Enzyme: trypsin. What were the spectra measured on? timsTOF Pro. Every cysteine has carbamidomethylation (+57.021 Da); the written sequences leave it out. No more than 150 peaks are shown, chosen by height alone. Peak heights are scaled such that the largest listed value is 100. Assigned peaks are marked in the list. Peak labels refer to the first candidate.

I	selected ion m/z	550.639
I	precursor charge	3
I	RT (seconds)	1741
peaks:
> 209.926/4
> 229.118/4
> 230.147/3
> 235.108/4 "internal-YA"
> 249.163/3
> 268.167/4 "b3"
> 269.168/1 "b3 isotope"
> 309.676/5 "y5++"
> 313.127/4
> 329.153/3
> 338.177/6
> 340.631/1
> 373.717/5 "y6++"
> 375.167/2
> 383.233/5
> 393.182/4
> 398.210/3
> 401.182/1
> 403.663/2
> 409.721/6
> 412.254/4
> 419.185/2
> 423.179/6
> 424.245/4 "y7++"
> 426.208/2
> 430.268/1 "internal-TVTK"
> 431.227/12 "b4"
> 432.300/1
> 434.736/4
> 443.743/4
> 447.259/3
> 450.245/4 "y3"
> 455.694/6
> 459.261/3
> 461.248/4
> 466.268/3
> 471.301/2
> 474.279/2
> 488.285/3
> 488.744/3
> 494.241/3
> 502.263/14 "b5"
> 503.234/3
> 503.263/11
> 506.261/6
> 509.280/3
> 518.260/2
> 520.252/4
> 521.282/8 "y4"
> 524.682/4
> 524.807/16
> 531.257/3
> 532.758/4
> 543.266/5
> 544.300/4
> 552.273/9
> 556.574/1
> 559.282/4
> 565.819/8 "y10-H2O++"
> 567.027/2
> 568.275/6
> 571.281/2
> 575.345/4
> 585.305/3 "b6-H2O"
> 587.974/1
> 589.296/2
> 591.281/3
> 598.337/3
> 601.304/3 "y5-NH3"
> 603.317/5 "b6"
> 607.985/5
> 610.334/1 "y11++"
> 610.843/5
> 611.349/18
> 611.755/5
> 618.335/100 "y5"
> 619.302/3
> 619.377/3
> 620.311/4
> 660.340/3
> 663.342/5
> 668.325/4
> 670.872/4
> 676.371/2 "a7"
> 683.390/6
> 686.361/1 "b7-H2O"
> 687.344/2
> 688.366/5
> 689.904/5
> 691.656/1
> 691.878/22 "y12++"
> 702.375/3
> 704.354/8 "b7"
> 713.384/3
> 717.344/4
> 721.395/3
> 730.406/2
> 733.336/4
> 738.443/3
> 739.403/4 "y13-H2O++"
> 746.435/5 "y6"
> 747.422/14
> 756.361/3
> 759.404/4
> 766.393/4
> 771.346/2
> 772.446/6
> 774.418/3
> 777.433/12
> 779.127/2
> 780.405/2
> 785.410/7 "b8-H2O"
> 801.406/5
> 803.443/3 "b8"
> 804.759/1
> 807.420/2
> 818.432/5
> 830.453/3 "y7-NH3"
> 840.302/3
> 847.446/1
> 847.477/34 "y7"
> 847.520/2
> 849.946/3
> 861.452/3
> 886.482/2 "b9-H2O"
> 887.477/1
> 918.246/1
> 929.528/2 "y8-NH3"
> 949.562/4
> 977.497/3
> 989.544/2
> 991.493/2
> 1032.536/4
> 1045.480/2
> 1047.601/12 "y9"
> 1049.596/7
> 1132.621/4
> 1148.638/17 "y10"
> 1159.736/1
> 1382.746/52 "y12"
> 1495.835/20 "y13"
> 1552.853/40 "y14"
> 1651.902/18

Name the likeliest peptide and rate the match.
PGIYATTVTKPAQFR
Match confidence: 0.99

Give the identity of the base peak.
m/z 618.335 represents y5, namely the last 5 residues (PAQFR), charge 1+.

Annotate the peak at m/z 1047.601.
The peak at m/z 1047.601 is the ion y9, which here means the last 9 residues (TVTKPAQFR), charge 1+.

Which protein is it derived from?
AMP nucleosidase (amn, A0A0H3C461), residues 77 to 91.